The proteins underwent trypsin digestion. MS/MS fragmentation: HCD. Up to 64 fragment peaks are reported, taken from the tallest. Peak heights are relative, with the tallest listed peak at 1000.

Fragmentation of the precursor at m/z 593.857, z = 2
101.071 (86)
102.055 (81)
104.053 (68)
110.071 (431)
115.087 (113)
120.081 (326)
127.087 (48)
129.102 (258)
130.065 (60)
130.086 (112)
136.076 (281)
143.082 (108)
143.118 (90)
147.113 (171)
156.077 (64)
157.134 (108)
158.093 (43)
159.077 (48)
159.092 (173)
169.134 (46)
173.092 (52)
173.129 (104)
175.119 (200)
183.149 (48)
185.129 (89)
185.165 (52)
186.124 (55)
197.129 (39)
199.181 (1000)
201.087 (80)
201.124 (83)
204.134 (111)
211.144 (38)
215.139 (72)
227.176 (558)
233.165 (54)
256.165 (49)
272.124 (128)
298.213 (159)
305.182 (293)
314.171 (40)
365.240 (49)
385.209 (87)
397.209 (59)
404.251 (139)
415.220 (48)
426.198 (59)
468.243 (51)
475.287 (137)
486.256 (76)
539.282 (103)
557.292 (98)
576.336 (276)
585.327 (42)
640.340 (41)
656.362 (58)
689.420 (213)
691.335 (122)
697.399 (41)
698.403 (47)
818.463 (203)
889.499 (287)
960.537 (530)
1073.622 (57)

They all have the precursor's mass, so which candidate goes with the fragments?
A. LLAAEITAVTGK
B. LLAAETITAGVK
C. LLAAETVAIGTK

LLAAEITAVTGK, candidate A. Count of matched b and y ions: 13 for A, 9 for B and 10 for C.

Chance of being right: 0.99
Explained peaks:
E immonium	102.055
internal AA-CO	115.087
y1-H2O	129.102
y1-NH3	130.086
internal AA	143.082
y1	147.113
internal LA-CO	157.134
internal TG	159.077
internal TA	173.092
internal VT-CO	173.129
internal LA	185.129
y2-H2O	186.124
internal IT-H2O	197.129
a2	199.181
internal AE	201.087
internal VT	201.124
y2	204.134
internal IT	215.139
b2	227.176
internal LAA	256.165
internal AAE	272.124
b3	298.213
y3	305.182
internal AEI	314.171
internal LAAE	385.209
y4	404.251
internal AEIT	415.220
y5	475.287
y6	576.336
y7	689.420
y8	818.463
y9	889.499
y10	960.537
y11	1073.622